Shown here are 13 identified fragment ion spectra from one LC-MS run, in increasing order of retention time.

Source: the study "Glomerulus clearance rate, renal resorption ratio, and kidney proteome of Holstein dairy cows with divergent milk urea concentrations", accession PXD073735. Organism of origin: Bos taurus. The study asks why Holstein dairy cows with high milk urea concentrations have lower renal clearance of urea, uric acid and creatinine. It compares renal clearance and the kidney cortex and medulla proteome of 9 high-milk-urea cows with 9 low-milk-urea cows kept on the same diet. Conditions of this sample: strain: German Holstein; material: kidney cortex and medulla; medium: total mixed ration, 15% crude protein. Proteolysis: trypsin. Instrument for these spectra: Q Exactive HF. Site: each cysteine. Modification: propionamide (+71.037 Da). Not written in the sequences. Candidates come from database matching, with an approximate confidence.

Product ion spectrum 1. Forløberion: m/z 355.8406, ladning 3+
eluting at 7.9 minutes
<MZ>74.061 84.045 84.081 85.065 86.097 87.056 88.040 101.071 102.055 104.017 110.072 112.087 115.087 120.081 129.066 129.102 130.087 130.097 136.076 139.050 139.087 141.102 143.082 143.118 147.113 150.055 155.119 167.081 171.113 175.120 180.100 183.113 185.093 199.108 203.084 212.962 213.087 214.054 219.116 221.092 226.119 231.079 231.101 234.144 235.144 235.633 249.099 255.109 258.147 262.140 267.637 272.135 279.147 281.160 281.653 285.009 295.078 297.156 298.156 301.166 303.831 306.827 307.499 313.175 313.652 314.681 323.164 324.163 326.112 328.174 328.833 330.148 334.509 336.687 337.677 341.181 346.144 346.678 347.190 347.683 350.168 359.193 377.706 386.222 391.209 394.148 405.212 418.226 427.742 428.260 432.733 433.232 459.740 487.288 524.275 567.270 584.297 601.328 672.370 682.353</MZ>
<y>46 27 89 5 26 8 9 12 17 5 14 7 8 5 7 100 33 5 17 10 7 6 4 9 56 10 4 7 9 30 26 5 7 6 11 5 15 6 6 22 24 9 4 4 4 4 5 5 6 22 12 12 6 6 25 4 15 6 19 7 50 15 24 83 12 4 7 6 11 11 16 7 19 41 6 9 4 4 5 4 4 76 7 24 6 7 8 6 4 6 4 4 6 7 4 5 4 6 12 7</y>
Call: M[+15.9949]M[+15.9949]VANKPDK
Estimated confidence: 0.99
Also possible: nothing close
Bonds covered: 8 of 8
Source protein: Sorting nexin-2 (SNX2, Q2TBW7)
Order taken from the database: none
Assigned peaks:
| m/z | ion |
|---|---|
| 129.10 | y1-H2O |
| 84.08 | K-NH3 immonium |
| 359.19 | y3 |
| 147.11 | y1 |
| 74.06 | y1(2+) |
| 336.69 | y6(2+) |
| 130.09 | y1-NH3 |
| 180.10 | y3(2+) |
| 386.22 | y7(2+) |
| 262.14 | y2 |
| 334.51 | parent-CH4SO(3+) |
| 306.83 | y8(3+) |
| 295.08 | b2 |
| 672.37 | y6 |
| 328.17 | y6-NH3(2+) |
| 231.08 | b2-CH4SO |
| 88.04 | D immonium |
| 341.18 | y3-H2O |
| 87.06 | N immonium |
| 394.15 | b3 |
| 487.29 | y4 |
| 330.15 | b3-CH4SO |
| 301.17 | y5(2+) |
| 377.71 | y7-NH3(2+) |
| 601.33 | y5 |
| 459.74 | y8(2+) |
| 427.74 | y8-CH4SO(2+) |
| 350.17 | parent-NH3(3+) |
| 235.14 | y4-H2O(2+) |
| 235.63 | y4-NH3(2+) |

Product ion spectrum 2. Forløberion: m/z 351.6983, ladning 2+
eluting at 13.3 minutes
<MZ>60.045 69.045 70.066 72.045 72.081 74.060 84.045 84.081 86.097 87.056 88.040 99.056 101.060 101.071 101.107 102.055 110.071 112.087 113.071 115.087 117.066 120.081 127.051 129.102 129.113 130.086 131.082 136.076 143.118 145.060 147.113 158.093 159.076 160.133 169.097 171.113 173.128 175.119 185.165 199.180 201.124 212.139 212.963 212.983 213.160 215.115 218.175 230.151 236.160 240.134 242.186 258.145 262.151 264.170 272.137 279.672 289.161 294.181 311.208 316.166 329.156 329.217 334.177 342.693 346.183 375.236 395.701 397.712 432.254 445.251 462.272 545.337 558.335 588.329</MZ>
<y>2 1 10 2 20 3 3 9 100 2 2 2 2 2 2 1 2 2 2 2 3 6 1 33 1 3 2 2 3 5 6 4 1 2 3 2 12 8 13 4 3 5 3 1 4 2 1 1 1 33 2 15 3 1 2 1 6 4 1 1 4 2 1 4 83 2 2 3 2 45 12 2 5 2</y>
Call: GSLVGGGR
Estimated confidence: 0.99
Also possible: nothing close
Bonds covered: 5 of 7
Source protein: Constitutive coactivator of PPAR-gamma-like protein 1 (FAM120A, A6H7H1)
Order taken from the database: G1-S2
Assigned peaks:
| m/z | ion |
|---|---|
| 86.10 | L/I immonium |
| 346.18 | y4 |
| 445.25 | y5 |
| 240.13 | b3-H2O |
| 72.08 | V immonium |
| 258.15 | b3 |
| 185.17 | internal LV-CO |
| 173.13 | internal SL-CO |
| 175.12 | y1 |
| 289.16 | y3 |
| 558.34 | y6 |
| 145.06 | b2 |
| 342.69 | parent-H2O(2+) |
| 329.16 | y4-NH3 |
| 158.09 | y1-NH3 |
| 213.16 | internal LV |
| 117.07 | a2 |
| 201.12 | internal SL |
| 60.05 | S immonium |
| 215.12 | y2-NH3 |
| 112.09 | R-NH3 immonium |
| 272.14 | y3-NH3 |
| 129.11 | R immonium |
| 127.05 | b2-H2O |
| 230.15 | a3 |
| 279.67 | y6(2+) |

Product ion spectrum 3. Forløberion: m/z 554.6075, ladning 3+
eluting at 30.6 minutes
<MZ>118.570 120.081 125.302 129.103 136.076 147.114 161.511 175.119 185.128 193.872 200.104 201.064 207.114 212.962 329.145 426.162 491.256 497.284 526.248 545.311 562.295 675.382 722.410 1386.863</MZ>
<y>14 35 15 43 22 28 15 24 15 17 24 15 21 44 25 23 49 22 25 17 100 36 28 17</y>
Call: AQELGSSQDALASTQR
Estimated confidence: 0.90
Also possible: nothing close
Bonds covered: 6 of 15
Source protein: Nuclear mitotic apparatus protein 1 (NUMA1, A0ABI0P0E9)
Order taken from the database: A1-Q2, L4-A10, S13-Q15
Assigned peaks:
| m/z | ion |
|---|---|
| 562.30 | y5 |
| 491.26 | y4 |
| 675.38 | y6 |
| 329.15 | b3 |
| 200.10 | b2 |
| 175.12 | y1 |

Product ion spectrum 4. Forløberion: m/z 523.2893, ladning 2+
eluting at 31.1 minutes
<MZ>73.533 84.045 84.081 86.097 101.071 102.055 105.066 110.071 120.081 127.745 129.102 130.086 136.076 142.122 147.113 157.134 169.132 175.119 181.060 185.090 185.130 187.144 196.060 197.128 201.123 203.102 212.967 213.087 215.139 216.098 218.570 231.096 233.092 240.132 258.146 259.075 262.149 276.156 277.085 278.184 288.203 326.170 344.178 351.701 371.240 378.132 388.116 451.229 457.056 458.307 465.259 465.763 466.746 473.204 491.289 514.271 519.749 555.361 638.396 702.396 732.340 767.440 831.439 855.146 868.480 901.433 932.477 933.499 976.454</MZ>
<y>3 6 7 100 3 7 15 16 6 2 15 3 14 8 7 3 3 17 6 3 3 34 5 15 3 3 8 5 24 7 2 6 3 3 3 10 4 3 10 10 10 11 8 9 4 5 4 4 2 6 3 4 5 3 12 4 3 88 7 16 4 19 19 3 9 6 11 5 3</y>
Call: ITEM[+15.9949]PGIIR
Estimated confidence: 0.99
Also possible: nothing close
Bonds covered: 7 of 8
Source protein: DnaJ heat shock protein family (Hsp40) member C13 (DNAJC13, A0AAA9SZH0)
Order taken from the database: G6-I7
Assigned peaks:
| m/z | ion |
|---|---|
| 86.10 | L/I immonium |
| 555.36 | y5 |
| 187.14 | a2 |
| 215.14 | b2 |
| 767.44 | y7-CH4SO |
| 831.44 | y7 |
| 175.12 | y1 |
| 702.40 | y6 |
| 197.13 | b2-H2O |
| 491.29 | parent-CH4SO(2+) |
| 932.48 | y8 |
| 326.17 | b3-H2O |
| 278.18 | y5(2+) |
| 259.08 | internal EM[+15.9949]-H2O |
| 277.09 | internal EM[+15.9949] |
| 288.20 | y2 |
| 351.70 | y6(2+) |
| 344.18 | b3 |
| 102.06 | E immonium |
| 638.40 | y6-CH4SO |
| 84.05 | E-H2O immonium |
| 231.10 | internal TE |
| 458.31 | y4 |
| 213.09 | internal TE-H2O |
| 378.13 | internal TEM[+15.9949] |
| 466.75 | y8(2+) |
| 203.10 | internal TE-CO |
| 473.20 | b4-H2O |

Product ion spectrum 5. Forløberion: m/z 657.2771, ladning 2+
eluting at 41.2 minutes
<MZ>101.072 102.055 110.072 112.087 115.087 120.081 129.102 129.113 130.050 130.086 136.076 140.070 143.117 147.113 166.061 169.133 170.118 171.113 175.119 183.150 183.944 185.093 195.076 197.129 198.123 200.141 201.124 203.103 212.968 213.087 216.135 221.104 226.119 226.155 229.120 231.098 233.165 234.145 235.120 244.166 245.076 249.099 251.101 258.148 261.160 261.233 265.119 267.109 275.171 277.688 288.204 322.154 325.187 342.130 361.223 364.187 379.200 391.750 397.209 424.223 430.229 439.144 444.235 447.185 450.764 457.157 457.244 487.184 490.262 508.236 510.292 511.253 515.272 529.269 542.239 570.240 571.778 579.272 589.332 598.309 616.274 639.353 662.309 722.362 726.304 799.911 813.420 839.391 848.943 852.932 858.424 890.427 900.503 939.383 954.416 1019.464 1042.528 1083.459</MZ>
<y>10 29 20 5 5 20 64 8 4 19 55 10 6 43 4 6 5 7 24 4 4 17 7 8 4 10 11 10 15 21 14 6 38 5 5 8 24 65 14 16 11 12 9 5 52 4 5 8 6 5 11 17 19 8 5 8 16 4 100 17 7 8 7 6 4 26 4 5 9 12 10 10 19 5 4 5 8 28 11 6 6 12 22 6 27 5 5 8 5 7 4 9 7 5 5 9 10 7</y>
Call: ETEDLM[+15.9949]AWM[+15.9949]R
Estimated confidence: 0.99
Also possible: nothing close
Bonds covered: 8 of 9
Source protein: Heat shock protein 75 kDa, mitochondrial (TRAP1, Q2TBI4)
Order taken from the database: E1-T2
Assigned peaks:
| m/z | ion |
|---|---|
| 102.06 | a1 |
| 579.27 | y4 |
| 726.30 | y5 |
| 457.16 | b4-H2O |
| 175.12 | y1 |
| 662.31 | y5-CH4SO |
| 213.09 | b2-H2O |
| 515.27 | y4-CH4SO |
| 322.15 | y2 |
| 508.24 | y3 |
| 203.10 | a2 |
| 1019.46 | y8-CH4SO |
| 231.10 | b2 |
| 342.13 | b3-H2O |
| 839.39 | y6 |
| 129.11 | R immonium |
| 444.24 | y3-CH4SO |
| 1083.46 | y8 |
| 570.24 | b5-H2O |
| 112.09 | R-NH3 immonium |
| 954.42 | y7 |
| 542.24 | y8(2+) |

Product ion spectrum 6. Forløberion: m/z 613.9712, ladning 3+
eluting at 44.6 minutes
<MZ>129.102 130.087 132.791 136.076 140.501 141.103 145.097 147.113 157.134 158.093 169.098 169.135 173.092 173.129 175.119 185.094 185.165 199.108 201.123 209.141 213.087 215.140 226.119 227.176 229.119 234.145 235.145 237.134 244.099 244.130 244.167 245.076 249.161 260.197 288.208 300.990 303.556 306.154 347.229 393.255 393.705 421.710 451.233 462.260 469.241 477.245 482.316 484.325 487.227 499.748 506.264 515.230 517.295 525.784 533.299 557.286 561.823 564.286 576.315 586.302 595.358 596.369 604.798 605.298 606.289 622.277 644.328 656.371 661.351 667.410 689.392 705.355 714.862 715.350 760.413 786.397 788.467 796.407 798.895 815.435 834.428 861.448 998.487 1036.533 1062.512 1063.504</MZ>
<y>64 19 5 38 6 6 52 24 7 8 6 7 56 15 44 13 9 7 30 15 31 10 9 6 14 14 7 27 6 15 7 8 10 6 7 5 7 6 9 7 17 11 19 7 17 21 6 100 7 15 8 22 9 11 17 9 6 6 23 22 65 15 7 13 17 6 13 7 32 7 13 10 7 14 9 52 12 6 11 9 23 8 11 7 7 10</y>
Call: TAAPAHDLSDTVQADLSK
Estimated confidence: 0.90
Also possible: nothing close
Bonds covered: 10 of 17
Source protein: Leucine rich repeats and calponin homology domain containing 1 (LRCH1, F1MDS5)
Order taken from the database: T1-A2, P4-A5, H6-T11
Assigned peaks:
| m/z | ion |
|---|---|
| 129.10 | y1-H2O |
| 173.09 | b2 |
| 145.10 | a2 |
| 661.35 | y6 |
| 147.11 | y1 |
| 834.43 | y16(2+) |
| 130.09 | y1-NH3 |
| 533.30 | y5 |
| 244.13 | b3 |
| 234.15 | y2 |
| 644.33 | y6-NH3 |
| 798.90 | y15(2+) |
| 226.12 | b3-H2O |
| 760.41 | y7 |
| 347.23 | y3 |
| 714.86 | y13(2+) |
| 462.26 | y4 |
Likely interfering peptide: LDKSQIHDIVLVGGSTR (3+), giving y1 175.12, b2 229.12, y5 477.25, y6 576.32, y7 689.39, y8 788.47

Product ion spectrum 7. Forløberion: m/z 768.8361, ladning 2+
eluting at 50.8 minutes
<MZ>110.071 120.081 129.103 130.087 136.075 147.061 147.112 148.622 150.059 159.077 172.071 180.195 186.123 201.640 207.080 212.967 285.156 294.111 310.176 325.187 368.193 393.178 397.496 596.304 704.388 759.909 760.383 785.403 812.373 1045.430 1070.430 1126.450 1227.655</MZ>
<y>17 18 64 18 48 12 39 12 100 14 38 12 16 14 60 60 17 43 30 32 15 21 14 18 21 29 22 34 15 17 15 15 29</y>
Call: GNLTDM[+15.9949]EPNGVVSGM
Estimated confidence: 0.99
Also possible: nothing close
Bonds covered: 7 of 14
Source protein: 4-hydroxyphenylpyruvate dioxygenase (HPD, Q5EA20)
Order taken from the database: G1-N2, T4-G10
Assigned peaks:
| m/z | ion |
|---|---|
| 150.06 | y1 |
| 207.08 | y2 |
| 294.11 | y3 |
| 172.07 | b2 |
| 393.18 | y4 |
| 285.16 | b3 |
| 1045.43 | b10 |
| 368.19 | b4-H2O |

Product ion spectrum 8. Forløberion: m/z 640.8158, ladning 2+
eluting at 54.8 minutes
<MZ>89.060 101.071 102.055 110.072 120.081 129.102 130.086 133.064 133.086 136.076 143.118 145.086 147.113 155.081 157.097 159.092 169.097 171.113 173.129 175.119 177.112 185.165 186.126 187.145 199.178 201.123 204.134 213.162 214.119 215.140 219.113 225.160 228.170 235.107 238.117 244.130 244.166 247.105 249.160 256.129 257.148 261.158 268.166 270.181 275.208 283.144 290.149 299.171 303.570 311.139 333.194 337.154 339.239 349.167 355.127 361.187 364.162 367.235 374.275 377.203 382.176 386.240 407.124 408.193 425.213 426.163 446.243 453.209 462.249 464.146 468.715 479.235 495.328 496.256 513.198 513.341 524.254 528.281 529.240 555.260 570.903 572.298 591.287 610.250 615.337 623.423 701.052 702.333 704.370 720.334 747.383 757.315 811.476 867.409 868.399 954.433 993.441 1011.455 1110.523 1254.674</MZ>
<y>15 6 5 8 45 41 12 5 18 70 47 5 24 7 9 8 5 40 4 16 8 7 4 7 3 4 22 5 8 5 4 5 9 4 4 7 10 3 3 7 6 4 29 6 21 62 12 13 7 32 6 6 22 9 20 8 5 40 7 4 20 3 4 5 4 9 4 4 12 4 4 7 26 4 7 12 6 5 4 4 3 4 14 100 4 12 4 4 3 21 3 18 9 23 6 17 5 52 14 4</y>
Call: GIVGSFEELCR
Estimated confidence: 0.99
Also possible: nothing close
Bonds covered: 9 of 10
Source protein: Long-chain-fatty-acid--CoA ligase (ACSL1, A0AAA9TPD6)
Order taken from the database: G1-I2
Assigned peaks:
| m/z | ion |
|---|---|
| 1011.46 | y8 |
| 143.12 | a2 |
| 120.08 | F immonium |
| 171.11 | b2 |
| 867.41 | y6 |
| 720.33 | y5 |
| 954.43 | y7 |
| 175.12 | y1 |
| 1110.52 | y9 |
| 591.29 | y4 |
| 462.25 | y3 |
| 349.17 | y2 |
| 244.13 | internal VGS |
| 270.18 | b3 |
| 102.06 | E immonium |
| 993.44 | y8-H2O |
| 468.72 | y7-H2O(2+) |

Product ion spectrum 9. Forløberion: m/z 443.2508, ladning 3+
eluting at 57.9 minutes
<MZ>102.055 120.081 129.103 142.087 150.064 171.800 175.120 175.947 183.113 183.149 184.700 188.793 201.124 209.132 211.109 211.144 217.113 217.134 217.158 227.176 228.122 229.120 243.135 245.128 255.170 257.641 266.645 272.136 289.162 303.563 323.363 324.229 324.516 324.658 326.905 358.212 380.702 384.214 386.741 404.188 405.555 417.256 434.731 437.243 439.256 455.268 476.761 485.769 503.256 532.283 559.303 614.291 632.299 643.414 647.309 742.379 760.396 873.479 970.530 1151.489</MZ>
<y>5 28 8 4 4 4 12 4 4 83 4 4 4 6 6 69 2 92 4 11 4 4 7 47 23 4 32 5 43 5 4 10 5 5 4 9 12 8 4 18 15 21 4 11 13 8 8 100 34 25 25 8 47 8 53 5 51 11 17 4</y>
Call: LPFPIIDDKNR
Estimated confidence: 0.99
Also possible: nothing close
Bonds covered: 10 of 10
Order taken from the database: none
Assigned peaks:
| m/z | ion |
|---|---|
| 485.77 | y8(2+) |
| 217.13 | internal PF-CO |
| 183.15 | a2 |
| 211.14 | b2 |
| 647.31 | y5 |
| 760.40 | y6 |
| 245.13 | internal PF |
| 289.16 | y2 |
| 266.65 | y4(2+) |
| 120.08 | F immonium |
| 532.28 | y4 |
| 559.30 | y9(2+) |
| 417.26 | y3 |
| 970.53 | y8 |
| 405.56 | y10(3+) |
| 439.26 | internal PIID |
| 175.12 | y1 |
| 380.70 | y6(2+) |
| 227.18 | internal II |
| 873.48 | y7 |
| 437.24 | y7(2+) |
| 324.23 | internal PII |
| 358.21 | b3 |
| 455.27 | b4 |
| 476.76 | y8-H2O(2+) |
| 209.13 | y3(2+) |
| 272.14 | y2-NH3 |
| 742.38 | y6-H2O |
| 201.12 | internal ID-CO |
| 229.12 | internal ID |
| 257.64 | y4-H2O(2+) |

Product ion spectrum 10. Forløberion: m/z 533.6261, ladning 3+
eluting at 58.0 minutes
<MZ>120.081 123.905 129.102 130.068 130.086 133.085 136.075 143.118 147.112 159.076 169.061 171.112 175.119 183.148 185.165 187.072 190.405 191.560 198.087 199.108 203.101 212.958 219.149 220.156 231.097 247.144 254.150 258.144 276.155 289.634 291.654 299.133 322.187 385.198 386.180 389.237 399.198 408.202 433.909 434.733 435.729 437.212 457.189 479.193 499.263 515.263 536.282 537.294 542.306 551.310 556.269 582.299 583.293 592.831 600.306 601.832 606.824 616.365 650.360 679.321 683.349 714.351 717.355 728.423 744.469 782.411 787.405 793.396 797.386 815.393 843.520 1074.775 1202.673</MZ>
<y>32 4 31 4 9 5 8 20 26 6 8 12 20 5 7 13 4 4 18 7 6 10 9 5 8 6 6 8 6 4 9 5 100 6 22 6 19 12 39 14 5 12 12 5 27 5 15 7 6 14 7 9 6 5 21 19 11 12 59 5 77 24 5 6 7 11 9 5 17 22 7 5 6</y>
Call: EGLPTEEVKNILEK
Estimated confidence: 0.99
Also possible: nothing close
Bonds covered: 10 of 13
Source protein: Utrophin (UTRN, A0AAA9TJR2)
Order taken from the database: E1-G2, N10-I11
Assigned peaks:
| m/z | ion |
|---|---|
| 650.36 | y11(2+) |
| 433.91 | y11(3+) |
| 129.10 | y1-H2O |
| 147.11 | y1 |
| 601.83 | y10(2+) |
| 551.31 | y9(2+) |
| 187.07 | b2 |
| 457.19 | internal PTEE |
| 616.37 | y5 |
| 130.09 | y1-NH3 |
| 258.14 | y2-H2O |
| 169.06 | b2-H2O |
| 843.52 | y7 |
| 744.47 | y6 |
| 159.08 | a2 |
| 1202.67 | y10 |
| 542.31 | y9-H2O(2+) |
| 276.16 | y2 |
| 389.24 | y3 |
| 592.83 | y10-H2O(2+) |
| 130.07 | y2-NH3(2+) |
Likely interfering peptide: RGGDLTNTVFVDFR (3+), giving y1 175.12, y2 322.19, b4 386.18, y3 437.21, b5 499.26, y4 536.28, b6 600.31, y5 683.35, b7 714.35, b8 815.39

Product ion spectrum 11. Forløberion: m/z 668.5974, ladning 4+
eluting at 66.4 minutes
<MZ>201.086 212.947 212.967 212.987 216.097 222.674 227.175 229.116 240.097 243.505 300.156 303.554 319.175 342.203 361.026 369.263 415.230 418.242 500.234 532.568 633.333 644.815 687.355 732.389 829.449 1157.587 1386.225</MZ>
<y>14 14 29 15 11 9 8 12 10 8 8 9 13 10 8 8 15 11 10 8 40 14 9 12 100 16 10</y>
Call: QKEVNENFAIDLIAEQPVSQVGSR
Estimated confidence: 0.90
Also possible: nothing close
Bonds covered: 8 of 23
Source protein: NADH dehydrogenase [ubiquinone] iron-sulfur protein 6, mitochondrial (NDUFS6, P23934)
Order taken from the database: Q1-N5, E6-D11, A14-Q16, S19-Q20, G22-R24
Assigned peaks:
| m/z | ion |
|---|---|
| 829.45 | y8 |
| 633.33 | y6 |
| 1157.59 | y11 |
| 415.23 | y8(2+) |
| 644.82 | b11(2+) |
| 201.09 | internal AE |
| 319.18 | y3 |
| 732.39 | y7 |
| 229.12 | internal EV |
| 216.10 | internal SQ |
| 418.24 | y4 |
| 342.20 | internal IDL |
| 227.18 | internal LI |
| 300.16 | b5(2+) |

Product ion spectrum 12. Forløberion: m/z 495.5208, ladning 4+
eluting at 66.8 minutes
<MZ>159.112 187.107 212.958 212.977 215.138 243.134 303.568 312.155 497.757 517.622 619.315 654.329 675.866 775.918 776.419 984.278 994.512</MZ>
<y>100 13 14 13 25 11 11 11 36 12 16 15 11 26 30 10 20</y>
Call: SVLESLIKDPDKFQFGR
Estimated confidence: 0.90
Also possible: nothing close
Bonds covered: 6 of 16
Source protein: Unconventional myosin-Vb (MYO5B, A0A3Q1MKF2)
Order taken from the database: S1-V2, L3-E4, S5-L6, K8-D9, P10-K12, F13-R17
Assigned peaks:
| m/z | ion |
|---|---|
| 159.11 | a2 |
| 497.76 | y8(2+) |
| 776.42 | y13(2+) iso1 |
| 775.92 | y13(2+) |
| 215.14 | internal LE-CO |
| 994.51 | y8 |
| 619.32 | y10(2+) |
| 654.33 | y5 |
| 187.11 | b2 |
| 517.62 | y13(3+) |
| 243.13 | internal LE |
| 675.87 | y11(2+) |

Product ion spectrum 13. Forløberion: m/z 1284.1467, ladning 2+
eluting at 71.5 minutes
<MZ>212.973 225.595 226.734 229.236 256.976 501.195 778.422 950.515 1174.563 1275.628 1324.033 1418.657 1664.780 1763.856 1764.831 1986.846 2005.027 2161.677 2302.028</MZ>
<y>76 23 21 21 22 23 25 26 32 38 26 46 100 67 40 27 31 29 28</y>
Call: LASQYGALVFVDESHATGFLGATGR
Estimated confidence: 0.90
Also possible: nothing close
Bonds covered: 6 of 24
Source protein: 2-amino-3-ketobutyrate coenzyme A ligase, mitochondrial (GCAT, Q0P5L8)
Order taken from the database: L1-Y5, G6-L8, F10-V11, D12-H15, A16-T17, G18-R25
Assigned peaks:
| m/z | ion |
|---|---|
| 1664.78 | y16 |
| 1763.86 | y17 |
| 1418.66 | y14 |
| 1275.63 | parent-NH3(2+) |
| 2005.03 | y20 |
| 950.52 | y10 |
| 778.42 | y8 |